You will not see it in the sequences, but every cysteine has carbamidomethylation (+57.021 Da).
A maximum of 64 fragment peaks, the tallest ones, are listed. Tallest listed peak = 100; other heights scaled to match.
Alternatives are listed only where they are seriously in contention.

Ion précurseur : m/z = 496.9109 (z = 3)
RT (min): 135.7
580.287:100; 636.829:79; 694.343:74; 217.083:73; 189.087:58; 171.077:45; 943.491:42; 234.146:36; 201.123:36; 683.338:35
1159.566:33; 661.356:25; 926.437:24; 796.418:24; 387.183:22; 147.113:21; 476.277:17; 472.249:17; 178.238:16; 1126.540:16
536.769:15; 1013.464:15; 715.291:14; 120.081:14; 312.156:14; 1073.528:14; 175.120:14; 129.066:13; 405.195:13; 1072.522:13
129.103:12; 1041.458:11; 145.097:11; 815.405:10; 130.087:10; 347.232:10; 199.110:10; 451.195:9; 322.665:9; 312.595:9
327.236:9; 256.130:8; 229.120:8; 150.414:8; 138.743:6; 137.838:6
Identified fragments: no assignments
Best hit: no reliable match
Measured neutral mass: 1487.711 Da

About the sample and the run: The specimen is from Caenorhabditis elegans. Experimental condition: material: whole body; genotype: wild type; treatment: Escherichia coli OP50 (control); time: 12 h post L4 (young adult); medium: peptone-free medium plates. enzyme=trypsin. Fragmentation by HCD; spectra measured on Orbitrap Fusion Lumos.